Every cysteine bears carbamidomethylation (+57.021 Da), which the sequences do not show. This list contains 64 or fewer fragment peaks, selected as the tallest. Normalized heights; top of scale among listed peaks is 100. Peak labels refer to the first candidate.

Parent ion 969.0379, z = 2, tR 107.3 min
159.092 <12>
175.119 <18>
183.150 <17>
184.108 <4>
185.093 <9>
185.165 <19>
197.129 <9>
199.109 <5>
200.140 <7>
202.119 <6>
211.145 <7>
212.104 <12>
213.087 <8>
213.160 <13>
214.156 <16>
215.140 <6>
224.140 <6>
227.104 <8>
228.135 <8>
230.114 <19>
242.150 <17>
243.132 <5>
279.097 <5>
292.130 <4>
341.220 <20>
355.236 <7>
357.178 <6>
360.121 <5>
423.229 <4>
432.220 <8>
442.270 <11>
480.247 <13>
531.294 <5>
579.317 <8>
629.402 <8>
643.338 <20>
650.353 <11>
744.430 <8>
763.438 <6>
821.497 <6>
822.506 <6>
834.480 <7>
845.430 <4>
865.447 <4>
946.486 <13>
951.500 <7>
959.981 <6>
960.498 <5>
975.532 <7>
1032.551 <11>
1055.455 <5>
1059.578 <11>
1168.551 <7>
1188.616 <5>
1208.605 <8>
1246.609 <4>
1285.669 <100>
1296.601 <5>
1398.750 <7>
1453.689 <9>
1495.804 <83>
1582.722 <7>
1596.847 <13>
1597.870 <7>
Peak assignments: {"y1": 175.119, "int(PI-CO)": 183.150, "a2": 185.165, "int(TP)": 199.109, "int(VQ-CO)": 200.140, "int(QT-CO)": 202.119, "int(PI)": 211.145, "int(QT-H2O)": 212.104, "b2": 213.160, "int(PE)": 227.104, "int(VQ)": 228.135, "int(QT)": 230.114, "b3": 341.220, "b4": 442.270, "y5": 629.402, "y11²⁺": 643.338, "y6": 744.430, "y8": 946.486, "y9": 1059.578, "y10": 1188.616, "y11": 1285.669, "y12": 1398.750, "y13": 1495.804, "y14": 1596.847}
Top hit: LVQTPIPEISDDEVLLR (very strong)
Chemical formula: C86H145N21O29 | Monoisotopic mass: 1936.0517 Da | Error: +4.9 ppm | Explained intensity: 60% | Bond coverage: 11 of 16 | Protein's organism: Bombyx mori | Neutral mass: 1936.061 Da
Looks chimeric with: QLIEGGMCDVALAVGFEK/2 at m/z 968.98, with b2 242.150, b3 355.236, y3 423.229, y4 480.247, y5 579.317, y6 650.353, y7 763.438, y8 834.480, y11 1208.605, y14 1453.689, y15 1582.722

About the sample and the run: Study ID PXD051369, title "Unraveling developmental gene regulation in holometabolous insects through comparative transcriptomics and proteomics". The sample under study is from Bombyx mori. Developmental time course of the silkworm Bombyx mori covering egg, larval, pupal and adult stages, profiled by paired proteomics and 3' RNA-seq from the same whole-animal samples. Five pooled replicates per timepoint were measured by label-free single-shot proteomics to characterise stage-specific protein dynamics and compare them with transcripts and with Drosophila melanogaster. The protease used was trypsin. Mass spectrometer Orbitrap Exploris 480, fragmentation HCD.